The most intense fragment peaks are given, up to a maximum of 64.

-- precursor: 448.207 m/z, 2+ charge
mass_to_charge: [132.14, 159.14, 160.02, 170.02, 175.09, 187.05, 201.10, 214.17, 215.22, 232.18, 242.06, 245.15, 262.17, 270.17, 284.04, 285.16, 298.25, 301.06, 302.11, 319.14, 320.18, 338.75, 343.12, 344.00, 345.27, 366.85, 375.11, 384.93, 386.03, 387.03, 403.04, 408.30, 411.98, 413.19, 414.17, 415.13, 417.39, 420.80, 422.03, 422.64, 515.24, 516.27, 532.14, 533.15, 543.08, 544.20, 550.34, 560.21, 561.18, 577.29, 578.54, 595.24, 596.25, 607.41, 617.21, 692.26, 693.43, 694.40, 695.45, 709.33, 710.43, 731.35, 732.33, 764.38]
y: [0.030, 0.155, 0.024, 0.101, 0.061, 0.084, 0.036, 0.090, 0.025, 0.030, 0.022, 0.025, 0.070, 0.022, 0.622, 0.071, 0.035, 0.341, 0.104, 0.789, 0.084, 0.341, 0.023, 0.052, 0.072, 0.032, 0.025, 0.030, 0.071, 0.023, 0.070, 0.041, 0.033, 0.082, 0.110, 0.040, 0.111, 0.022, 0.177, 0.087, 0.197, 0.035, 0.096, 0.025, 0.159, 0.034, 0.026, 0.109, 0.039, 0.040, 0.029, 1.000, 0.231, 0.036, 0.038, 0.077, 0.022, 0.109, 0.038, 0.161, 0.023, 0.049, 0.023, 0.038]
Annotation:
y1 +R 175.09
y2 +S 262.17
y3 +G 319.14
y5 +FE 595.24
y6 +N 709.33
b2 +WN 301.06
y2-NH3 245.15
y6-NH3 692.26
b2-NH3 284.04
b4-NH3 560.21
b5-NH3 617.21
b4-NH3 M+1 561.18
y5 M+1 596.25
y6-NH3 M+1 693.43
y6 M+1 710.43
Candidates, best first:
#1 WNFEGSR | 0.95
Explained intensity: 52%
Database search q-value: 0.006
From protein: Uncharacterized protein (MXAN_5685, Q1D0K0)
Measured neutral mass: 894.399 Da
Residues the ladder does not order: F3-E4

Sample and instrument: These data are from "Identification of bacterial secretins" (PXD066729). The study identifies the proteins forming slime-secreting nozzle structures in gliding myxobacteria and cyanobacteria. Nozzle-enriched fractions from cell envelopes of Myxococcus xanthus and several filamentous cyanobacteria were purified by density gradients and analysed by mass spectrometry to identify PilQ/GspD family secretins. Cell envelopes isolated by mechanical breakage and differential centrifugation, Triton X-100 autolysis, ultracentrifugation, CsCl and sucrose gradients; nozzle-enriched fractions or SDS-PAGE bands trypsin-digested; label-free LC-MS/MS on Orbitrap Elite. Conditions of this sample: organism: Microcoleus autumnalis (Phormidium autumnale); material: cell envelope. Proteolytic enzyme: trypsin. Instrument: LTQ Orbitrap Elite, CID. Low-resolution MS/MS; allow 0.5 m/z on fragment masses.